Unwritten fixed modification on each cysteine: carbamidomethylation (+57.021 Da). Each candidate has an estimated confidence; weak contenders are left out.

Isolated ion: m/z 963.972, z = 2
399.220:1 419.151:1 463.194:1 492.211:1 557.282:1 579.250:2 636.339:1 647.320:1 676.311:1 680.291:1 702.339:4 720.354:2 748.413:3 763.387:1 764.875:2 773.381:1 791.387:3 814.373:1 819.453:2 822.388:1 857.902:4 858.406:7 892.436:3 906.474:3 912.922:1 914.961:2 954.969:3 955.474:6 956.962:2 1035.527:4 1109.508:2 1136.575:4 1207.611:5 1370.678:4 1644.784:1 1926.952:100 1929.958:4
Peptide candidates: {"VLADGTYATESALTSSAAAK": "99%"}
Chemical formula: C82H135N21O32 | Monoisotopic mass: 1925.9582 Da | Intensity explained: 86% | Bonds covered: 10 of 19 | Source protein: Coatomer subunit beta (PDIGIT_LOCUS931, A0A9W4U2C7) | Taxon: Periconia digitata | Neutral mass: 1925.929 Da | Order not fixed by the main ion series: V1-L2, G5-T6, L13-K20
Explained peaks: 748.413 (y8), 819.453 (y9 +A), 906.474 (y10 +S), 1035.527 (y11 +E), 1136.575 (y12 +T), 1207.611 (y13 +A), 1370.678 (y14 +Y), 764.875 (y16++ +GT), 822.388 (y17++ +D), 857.902 (y18++ +A), 399.220 (b4), 720.354 (b7 +GTY), 791.387 (b8 +A), 892.436 (b9 +T), 702.339 (b7-H2O), 773.381 (b8-H2O), 954.969 (p-H2O++), 955.474 (p-NH3++), 1926.952 (p), 858.406 (y18++ 13C)

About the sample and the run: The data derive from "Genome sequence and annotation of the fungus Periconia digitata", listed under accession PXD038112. Taxon: Periconia digitata. Experimental condition: strain: Y3 (CNCM I-4278); material: mycelium. Proteolysis: trypsin. Recorded on timsTOF Pro.